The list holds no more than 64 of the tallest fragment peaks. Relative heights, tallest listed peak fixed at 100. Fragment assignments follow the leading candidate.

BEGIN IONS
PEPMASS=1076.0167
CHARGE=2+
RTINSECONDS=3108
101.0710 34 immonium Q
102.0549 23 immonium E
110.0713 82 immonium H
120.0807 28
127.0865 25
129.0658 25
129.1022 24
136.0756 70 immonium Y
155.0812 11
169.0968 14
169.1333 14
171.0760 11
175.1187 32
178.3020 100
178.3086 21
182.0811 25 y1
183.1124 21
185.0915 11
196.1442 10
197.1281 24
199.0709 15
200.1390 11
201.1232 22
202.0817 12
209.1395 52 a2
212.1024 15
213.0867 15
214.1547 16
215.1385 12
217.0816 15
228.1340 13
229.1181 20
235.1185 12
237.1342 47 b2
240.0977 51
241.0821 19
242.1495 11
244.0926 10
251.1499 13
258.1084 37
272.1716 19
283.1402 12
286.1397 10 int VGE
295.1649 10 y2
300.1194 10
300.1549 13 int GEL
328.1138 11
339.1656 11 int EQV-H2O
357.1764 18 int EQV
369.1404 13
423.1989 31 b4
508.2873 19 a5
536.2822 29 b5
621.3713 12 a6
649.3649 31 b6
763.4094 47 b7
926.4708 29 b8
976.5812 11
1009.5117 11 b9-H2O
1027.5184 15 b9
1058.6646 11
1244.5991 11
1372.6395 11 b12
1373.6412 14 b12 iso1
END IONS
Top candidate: HVGELLNYTSEEQVEQLY
Reliability: 99%
Modifications: none | Calculated monoisotopic mass: 2150.0168 Da | Backbone bonds with an ion: 10 of 17 | From protein: Eukaryotic translation initiation factor 2 subunit 1 (O3P69_012163, A0AAW0TBZ8) | Measured neutral mass: 2150.019 Da | Cleavage: one end was not made by the enzyme

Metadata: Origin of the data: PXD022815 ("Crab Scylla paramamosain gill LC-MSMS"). The analysed material came from Scylla paramamosain. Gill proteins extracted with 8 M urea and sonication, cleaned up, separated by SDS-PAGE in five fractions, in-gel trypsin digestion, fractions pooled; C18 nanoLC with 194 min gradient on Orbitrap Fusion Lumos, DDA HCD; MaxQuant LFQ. Proteins were subjected to digestion with trypsin. Acquired on Orbitrap Fusion Lumos with HCD.